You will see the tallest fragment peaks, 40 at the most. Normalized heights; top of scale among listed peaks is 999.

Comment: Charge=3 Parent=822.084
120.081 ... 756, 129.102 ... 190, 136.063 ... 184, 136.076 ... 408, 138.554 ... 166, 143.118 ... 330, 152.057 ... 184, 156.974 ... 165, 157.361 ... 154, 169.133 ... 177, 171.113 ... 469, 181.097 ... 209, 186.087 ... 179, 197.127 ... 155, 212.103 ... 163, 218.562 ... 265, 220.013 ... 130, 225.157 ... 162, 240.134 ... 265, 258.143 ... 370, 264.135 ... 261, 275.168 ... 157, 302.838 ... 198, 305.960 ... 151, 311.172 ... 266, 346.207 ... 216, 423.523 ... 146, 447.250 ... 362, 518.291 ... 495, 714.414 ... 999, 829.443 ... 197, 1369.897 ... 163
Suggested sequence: VAVSAFGATEFPTTANADPVATAQK
Match probability: 0.90
Other possibilities: none found
Molecular formula: C109H170N28O37 | Monoisotopic mass: 2463.2282 Da | Intensity explained: 58% | Protein's organism: Planoprotostelium fungivorum | Precursor neutral mass: 2463.230 Da | Residues whose order the peaks leave open: V1-A2, V3-A17, P19-V20, Q24-K25
Explained peaks: [(120.081, "imm F"), (129.102, "y1-18"), (143.118, "a2"), (169.133, "internal PV-28"), (171.113, "b2"), (186.087, "internal AN"), (197.127, "internal PV"), (258.143, "y2-17"), (275.168, "y2"), (346.207, "y3"), (447.250, "y4"), (518.291, "y5"), (714.414, "y7"), (829.443, "y8")]

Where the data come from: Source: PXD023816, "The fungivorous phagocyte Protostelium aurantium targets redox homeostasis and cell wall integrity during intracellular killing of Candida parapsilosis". Species listed for the study: Lodderomyces parapsilosis and Planoprotostelium fungivorum. Sample conditions: material: amoeba trophozoite cytoplasmic granules; medium: 2 mM phosphate buffer with Candida parapsilosis as food; extract: 2% acetic acid extract of membrane pellet, 10 kDa concentrated. Digested with trypsin. Data were collected on Q Exactive HF.